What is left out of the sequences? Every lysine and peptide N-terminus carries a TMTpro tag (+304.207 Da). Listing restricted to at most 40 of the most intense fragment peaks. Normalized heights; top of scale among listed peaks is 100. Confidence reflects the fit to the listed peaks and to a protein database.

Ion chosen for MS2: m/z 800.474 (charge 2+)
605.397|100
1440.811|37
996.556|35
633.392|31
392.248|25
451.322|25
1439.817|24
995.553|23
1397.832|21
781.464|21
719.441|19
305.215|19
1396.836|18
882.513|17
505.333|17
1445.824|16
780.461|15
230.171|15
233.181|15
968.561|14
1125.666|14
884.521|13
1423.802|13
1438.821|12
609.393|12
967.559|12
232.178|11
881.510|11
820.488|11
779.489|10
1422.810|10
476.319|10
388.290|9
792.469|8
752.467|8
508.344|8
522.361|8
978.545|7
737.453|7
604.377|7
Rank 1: SLQFTNPGK - 0.99
PTMs: only the fixed ones
Molecular formula: C60[13C]14H120N14[15N]4O20
Explained intensity: 48%
Bond coverage: 8 of 8
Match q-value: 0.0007
Protein match: ARL14 effector protein (Arl14ep, Q8BIX3)
Location: 150-158
Neutral mass: 1598.933 Da
Residues whose order the peaks leave open: none
Ion assignments: tag ion at 305.22 | b1 at 392.25 | y1 at 451.32 | b2 at 505.33 | y2 at 508.34 | y3 at 605.40 | b3 at 633.39 | y4 at 719.44 | a4 at 752.47 | b4 at 780.46 | y5 at 820.49 | b5 at 881.51 | y6 at 967.56 | y6 M+1 at 968.56 | b6 at 995.55

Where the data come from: Taxon: Mus musculus. The digest was prepared with trypsin. Instrument and fragmentation method: Orbitrap Exploris 480, HCD.